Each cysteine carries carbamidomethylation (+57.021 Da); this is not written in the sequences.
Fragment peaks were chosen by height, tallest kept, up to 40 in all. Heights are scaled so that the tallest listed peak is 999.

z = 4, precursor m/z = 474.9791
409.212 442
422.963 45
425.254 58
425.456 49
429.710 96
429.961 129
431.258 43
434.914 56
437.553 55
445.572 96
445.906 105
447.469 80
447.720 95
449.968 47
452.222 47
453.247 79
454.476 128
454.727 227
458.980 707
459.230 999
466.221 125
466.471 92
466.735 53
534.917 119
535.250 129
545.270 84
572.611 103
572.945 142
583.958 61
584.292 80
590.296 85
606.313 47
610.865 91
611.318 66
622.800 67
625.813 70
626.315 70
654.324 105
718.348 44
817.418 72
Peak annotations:
  590.30 y11 2+
  625.81 y12 2+ +A
  654.32 y13 2+ +G
  583.96 y17 3+
  534.92 b16 3+
  572.61 b17 3+ +I
  458.98 parent-CH4SO 4+
  459.23 parent-CH4SO 4+ 13C
  535.25 b16 3+ 13C
  572.95 b17 3+ 13C
  584.29 y17 3+ 13C
  626.32 y12 2+ 13C
Ranked matches:
1. M[Oxidation]GKQEGATKGLGGSM[Oxidation]HIY - probable
Modifications: oxidation on M1 and oxidation on M15
Calculated monoisotopic mass: 1895.8870 Da
Precursor mass error: +0.2 ppm
Cleavages seen: 6 of 17
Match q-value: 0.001
Species: Chlamydomonas reinhardtii
Order taken from the database: G2-E5, T8-H16

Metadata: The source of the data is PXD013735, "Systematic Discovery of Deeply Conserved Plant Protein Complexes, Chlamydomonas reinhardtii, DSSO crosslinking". The sample material stems from Chlamydomonas reinhardtii. Sample conditions: run type: fraction series; strain: UTEX 90; material: whole-cell native extract; treatment: DSSO crosslinking (0.5 mM, 1 hour); extract: size exclusion chromatography fraction of native extract; fraction: SEC fraction 14. The proteins underwent chymotrypsin digestion. Data were collected with CID fragmentation on Orbitrap Fusion Lumos.